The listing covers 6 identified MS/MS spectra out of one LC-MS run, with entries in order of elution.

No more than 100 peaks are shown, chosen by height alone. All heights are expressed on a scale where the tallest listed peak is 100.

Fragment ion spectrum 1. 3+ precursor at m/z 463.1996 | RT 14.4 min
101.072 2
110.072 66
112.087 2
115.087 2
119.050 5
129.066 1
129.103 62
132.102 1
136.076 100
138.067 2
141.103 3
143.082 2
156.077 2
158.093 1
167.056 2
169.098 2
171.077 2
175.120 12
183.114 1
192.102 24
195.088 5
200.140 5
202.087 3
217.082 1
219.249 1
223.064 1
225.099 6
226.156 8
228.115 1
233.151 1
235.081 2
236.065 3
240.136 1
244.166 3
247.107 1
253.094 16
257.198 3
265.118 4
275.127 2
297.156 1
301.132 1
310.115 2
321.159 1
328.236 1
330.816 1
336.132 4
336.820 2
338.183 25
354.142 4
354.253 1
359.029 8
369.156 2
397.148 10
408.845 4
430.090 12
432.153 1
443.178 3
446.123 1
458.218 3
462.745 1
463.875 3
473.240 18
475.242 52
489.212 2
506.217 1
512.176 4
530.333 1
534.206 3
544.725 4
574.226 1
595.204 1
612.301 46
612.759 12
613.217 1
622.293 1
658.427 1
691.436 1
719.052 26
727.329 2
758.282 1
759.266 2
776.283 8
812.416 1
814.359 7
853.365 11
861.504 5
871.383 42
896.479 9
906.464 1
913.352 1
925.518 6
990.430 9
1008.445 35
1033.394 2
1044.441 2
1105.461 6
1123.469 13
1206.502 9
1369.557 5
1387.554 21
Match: YTDHGSDHHYR [secure, 99%]
Modifications: none
Bonds covered: 10 of 10
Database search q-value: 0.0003
Species: Homo sapiens
Identified fragments:
110.072: H immonium
112.087: R-NH3 immonium
136.076: Y immonium
158.093: y1-NH3
175.120: y1
195.088: internal HG
217.082: internal TD
225.099: internal DH-CO
247.107: b2-H2O
253.094: internal DH
265.118: b2
275.127: internal HH
301.132: internal HY
310.115: internal DHG
321.159: y2-NH3
336.132: internal TDH-H2O
336.820: y8+++
338.183: y2
354.142: internal TDH
397.148: internal DHGS
408.845: y10+++
458.218: y3-NH3
475.242: y3
574.226: b5
612.301: y4
612.759: y10++
727.329: y5
758.282: b7-H2O
776.283: b7
814.359: y6
853.365: y7-H2O
871.383: y7
913.352: b8
990.430: y8-H2O
1008.445: y8
1105.461: y9-H2O
1123.469: y9
1206.502: y10-H2O

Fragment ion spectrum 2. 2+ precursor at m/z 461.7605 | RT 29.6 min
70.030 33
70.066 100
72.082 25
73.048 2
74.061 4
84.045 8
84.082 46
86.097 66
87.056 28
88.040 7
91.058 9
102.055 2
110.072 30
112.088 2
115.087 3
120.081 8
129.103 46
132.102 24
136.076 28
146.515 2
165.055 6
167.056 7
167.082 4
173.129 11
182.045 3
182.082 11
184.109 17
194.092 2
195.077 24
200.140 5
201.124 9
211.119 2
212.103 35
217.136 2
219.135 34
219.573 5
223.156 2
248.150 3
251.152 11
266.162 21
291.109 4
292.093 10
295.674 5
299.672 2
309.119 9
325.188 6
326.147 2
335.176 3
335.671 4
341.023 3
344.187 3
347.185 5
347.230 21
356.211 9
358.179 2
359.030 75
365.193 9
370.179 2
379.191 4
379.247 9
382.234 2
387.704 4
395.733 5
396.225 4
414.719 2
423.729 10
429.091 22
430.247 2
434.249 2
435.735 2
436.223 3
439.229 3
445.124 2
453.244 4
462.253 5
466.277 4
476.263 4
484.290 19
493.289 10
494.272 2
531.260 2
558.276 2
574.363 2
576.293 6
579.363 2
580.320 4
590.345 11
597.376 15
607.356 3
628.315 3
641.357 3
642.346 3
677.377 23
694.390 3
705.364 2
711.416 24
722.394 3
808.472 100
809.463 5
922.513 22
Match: NPNLHKSL [secure, 99%]
Modifications: none
Bonds covered: 7 of 7
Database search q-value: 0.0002
Species: Homo sapiens
Identified fragments:
70.066: P immonium
84.082: K-NH3 immonium
86.097: L/I immonium
87.056: a1
110.072: H immonium
132.102: y1
184.109: a2
194.092: b2-H2O
195.077: b2-NH3
201.124: y2-H2O
212.103: b2
219.135: y2
223.156: internal LH-CO
251.152: internal LH
266.162: internal HK
309.119: b3-NH3
325.188: internal PNL
326.147: b3
344.187: b6-NH3++
347.230: y3
356.211: y6++
365.193: internal NLH
379.247: internal LHK
387.704: b7-NH3++
395.733: y7-H2O++
396.225: y7-NH3++
439.229: b4
453.244: precursor-NH3++
466.277: y4-H2O
484.290: y4
493.289: internal NLHK
558.276: b5-H2O
576.293: b5
579.363: y5-H2O
590.345: internal PNLHK
597.376: y5
677.377: internal PNLHKS
694.390: y6-NH3
711.416: y6
808.472: y7
922.513: precursor

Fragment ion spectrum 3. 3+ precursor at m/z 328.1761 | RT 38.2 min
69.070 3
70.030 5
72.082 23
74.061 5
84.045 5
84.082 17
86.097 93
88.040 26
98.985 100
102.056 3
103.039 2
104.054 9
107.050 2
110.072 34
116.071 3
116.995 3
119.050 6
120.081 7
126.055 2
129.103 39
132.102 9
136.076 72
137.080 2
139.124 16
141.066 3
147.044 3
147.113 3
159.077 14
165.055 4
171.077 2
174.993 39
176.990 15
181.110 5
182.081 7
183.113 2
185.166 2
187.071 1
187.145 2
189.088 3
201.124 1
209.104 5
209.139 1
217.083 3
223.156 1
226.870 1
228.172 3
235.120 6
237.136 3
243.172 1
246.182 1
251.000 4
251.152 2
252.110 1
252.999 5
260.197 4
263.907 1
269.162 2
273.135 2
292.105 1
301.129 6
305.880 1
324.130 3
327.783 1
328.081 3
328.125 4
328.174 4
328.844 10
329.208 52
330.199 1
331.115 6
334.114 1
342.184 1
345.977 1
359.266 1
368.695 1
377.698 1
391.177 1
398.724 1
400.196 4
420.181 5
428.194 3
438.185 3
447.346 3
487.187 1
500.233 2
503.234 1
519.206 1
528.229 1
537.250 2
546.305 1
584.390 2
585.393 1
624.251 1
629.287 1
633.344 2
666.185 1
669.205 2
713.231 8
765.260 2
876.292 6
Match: DAHYHVKI [secure, 99%]
Modifications: none
Bonds covered: 6 of 7
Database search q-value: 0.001
Species: Homo sapiens
Identified fragments:
72.082: V immonium
84.082: K-NH3 immonium
86.097: L/I immonium
88.040: a1
110.072: H immonium
132.102: y1
136.076: Y immonium
137.080: Y immonium 13C
159.077: a2
181.110: internal AH-CO
187.071: b2
209.104: internal AH
209.139: internal HV-CO
228.172: internal VK
237.136: internal HV
243.172: y2-NH3
260.197: y2
273.135: internal HY-CO
301.129: internal HY
324.130: b3
328.174: precursor+++
330.199: y5++
359.266: y3
398.724: y6++
400.196: internal YHV
438.185: internal HYH
487.187: b4
624.251: b5

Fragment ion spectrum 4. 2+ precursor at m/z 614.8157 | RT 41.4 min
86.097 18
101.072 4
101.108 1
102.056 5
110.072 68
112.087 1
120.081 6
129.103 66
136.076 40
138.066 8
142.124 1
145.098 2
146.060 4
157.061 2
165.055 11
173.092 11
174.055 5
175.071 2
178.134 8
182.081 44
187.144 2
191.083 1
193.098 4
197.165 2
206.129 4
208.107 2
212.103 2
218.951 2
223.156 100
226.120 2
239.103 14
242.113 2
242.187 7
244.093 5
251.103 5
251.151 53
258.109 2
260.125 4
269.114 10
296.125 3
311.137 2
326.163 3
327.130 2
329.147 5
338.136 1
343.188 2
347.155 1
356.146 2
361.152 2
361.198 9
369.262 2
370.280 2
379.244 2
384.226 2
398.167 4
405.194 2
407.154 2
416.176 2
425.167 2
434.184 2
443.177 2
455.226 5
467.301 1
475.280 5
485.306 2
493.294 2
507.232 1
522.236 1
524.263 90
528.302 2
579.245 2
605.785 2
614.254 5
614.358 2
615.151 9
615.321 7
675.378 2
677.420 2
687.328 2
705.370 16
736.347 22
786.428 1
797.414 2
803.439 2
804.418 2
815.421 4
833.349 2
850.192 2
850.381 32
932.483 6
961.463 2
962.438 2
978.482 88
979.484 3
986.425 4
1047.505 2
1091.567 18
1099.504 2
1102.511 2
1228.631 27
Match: HIKNPDWRY [secure, 99%]
Modifications: none
Bonds covered: 6 of 8
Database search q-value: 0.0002
Species: Homo sapiens
Identified fragments:
86.097: L/I immonium
101.108: K immonium
110.072: H immonium
112.087: R-NH3 immonium
136.076: Y immonium
182.081: y1
212.103: internal NP
223.156: a2
242.187: internal IK
251.151: b2
327.130: internal NPD
343.188: internal WR
379.244: b3
455.226: internal KNPD
475.280: b4-H2O
493.294: b4
507.232: y3-NH3
524.263: y3
705.370: b6
736.347: y5
850.381: y6
961.463: y7-NH3
978.482: y7
979.484: y7 13C
1091.567: y8
1228.631: precursor

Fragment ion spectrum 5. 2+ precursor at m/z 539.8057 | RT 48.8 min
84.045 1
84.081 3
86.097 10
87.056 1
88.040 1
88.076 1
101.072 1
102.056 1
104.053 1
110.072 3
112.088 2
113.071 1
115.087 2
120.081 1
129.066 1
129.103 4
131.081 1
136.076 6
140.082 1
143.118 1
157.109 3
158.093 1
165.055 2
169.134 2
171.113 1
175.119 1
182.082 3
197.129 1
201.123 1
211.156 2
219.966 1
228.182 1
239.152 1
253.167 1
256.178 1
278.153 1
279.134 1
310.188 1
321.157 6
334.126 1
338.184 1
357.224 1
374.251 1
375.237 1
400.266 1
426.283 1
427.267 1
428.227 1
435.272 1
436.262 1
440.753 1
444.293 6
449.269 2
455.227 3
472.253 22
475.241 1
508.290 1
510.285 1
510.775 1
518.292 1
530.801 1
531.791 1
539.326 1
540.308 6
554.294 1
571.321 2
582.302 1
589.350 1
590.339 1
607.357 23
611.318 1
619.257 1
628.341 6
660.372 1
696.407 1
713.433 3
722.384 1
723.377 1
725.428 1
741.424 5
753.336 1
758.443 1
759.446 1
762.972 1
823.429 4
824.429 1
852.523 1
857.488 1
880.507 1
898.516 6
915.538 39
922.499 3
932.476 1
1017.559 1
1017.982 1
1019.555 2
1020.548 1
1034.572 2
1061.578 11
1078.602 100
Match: RVTDVGIRY [secure, 99%]
Modifications: none
Bonds covered: 8 of 8
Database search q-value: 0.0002
Species: Homo sapiens
Identified fragments:
86.097: L/I immonium
88.040: D immonium
112.088: R-NH3 immonium
136.076: Y immonium
182.082: y1
228.182: a2
239.152: b2-NH3
256.178: b2
321.157: y2-NH3
338.184: y2
357.224: b3
426.283: internal VGIR
440.753: b8-NH3++
449.269: b8++
455.227: b4-NH3
472.253: b4
508.290: y4
530.801: precursor-H2O++
554.294: b5-NH3
571.321: b5
607.357: y5
611.318: b6-NH3
628.341: b6
713.433: a7
722.384: y6
741.424: b7
823.429: y7
824.429: y7 13C
880.507: b8-NH3
922.499: y8
1078.602: precursor

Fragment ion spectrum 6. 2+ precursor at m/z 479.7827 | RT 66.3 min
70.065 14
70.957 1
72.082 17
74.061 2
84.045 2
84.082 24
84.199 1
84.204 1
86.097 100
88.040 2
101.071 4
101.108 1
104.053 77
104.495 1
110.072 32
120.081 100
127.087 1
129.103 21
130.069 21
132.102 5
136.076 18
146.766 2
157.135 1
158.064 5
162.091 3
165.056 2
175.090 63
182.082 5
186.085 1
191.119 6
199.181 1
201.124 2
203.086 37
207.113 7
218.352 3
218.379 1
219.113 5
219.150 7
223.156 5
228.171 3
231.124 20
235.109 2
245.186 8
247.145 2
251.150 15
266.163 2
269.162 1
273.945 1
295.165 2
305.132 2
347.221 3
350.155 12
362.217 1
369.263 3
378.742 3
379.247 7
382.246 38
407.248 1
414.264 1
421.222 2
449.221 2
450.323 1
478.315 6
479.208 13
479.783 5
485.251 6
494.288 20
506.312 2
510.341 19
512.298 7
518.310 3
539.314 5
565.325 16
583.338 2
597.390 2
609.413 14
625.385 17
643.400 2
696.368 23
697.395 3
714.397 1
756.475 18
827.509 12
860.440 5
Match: MAFVKHLL [secure, 99%]
Modifications: none
Bonds covered: 7 of 7
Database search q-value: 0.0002
Species: Homo sapiens
Identified fragments:
72.082: V immonium
84.082: K-NH3 immonium
86.097: L/I immonium
101.108: K immonium
104.053: M immonium
110.072: H immonium
120.081: F immonium
132.102: y1
175.090: a2
191.119: internal AF-CO
203.086: b2
219.113: internal AF
219.150: internal FV-CO
223.156: internal HL-CO
228.171: internal VK
245.186: y2
247.145: internal FV
251.150: internal HL
266.163: internal KH
350.155: b3
378.742: y6++
379.247: internal KHL
382.246: y3
414.264: y7++
449.221: b4
478.315: internal VKHL
479.783: precursor++
510.341: y4
512.298: internal FVKH
609.413: y5
696.368: b6-H2O
756.475: y6
827.509: y7

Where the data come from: The biological source of the sample is Homo sapiens. Measurement was carried out with no protease digestion. Analysis was carried out on orbitrap.